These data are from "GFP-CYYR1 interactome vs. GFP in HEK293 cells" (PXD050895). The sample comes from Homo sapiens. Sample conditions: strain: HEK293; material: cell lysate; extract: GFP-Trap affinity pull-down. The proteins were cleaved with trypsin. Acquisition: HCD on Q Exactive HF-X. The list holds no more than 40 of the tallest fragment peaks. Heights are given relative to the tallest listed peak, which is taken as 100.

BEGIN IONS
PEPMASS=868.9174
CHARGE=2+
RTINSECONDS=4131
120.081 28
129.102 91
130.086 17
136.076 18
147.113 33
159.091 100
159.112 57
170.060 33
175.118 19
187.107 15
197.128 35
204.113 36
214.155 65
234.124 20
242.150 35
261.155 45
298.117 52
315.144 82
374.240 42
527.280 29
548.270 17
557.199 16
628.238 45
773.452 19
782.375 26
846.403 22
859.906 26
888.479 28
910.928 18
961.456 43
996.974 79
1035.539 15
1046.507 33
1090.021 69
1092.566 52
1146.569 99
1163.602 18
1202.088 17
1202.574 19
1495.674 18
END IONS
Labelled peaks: 147.113 y1 +K, 261.155 y2 +N, 374.240 y3 +L, 773.452 y7, 888.479 y8 +D, 1035.539 y9 +F, 1092.566 y10 +G, 1163.602 y11 +A, 1495.674 y14 +CDN, 242.150 b2 +QL, 129.102 y1-H2O, 130.086 y1-NH3, 1146.569 y11-NH3, 557.199 b5-NH3, 628.238 b6-NH3, 214.155 a2, 859.906 precursor-H2O++, 120.081 imm. F
Sequence: QLCDNAGFDATNILNK
Est. probability: 99%
PTMs: none; Molecular formula: C73H117N21O26S; Calculated monoisotopic mass: 1735.8199 Da; Error: +0.2 ppm; Intensity explained: 45%; Bond coverage: 9 of 15; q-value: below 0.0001; Protein: T-complex protein 1 subunit eta (CCT7, Q99832); Organism: Homo sapiens; Measured neutral mass: 1735.820 Da; Residues the ladder does not order: Q1-L2, C3-N5, A10-I13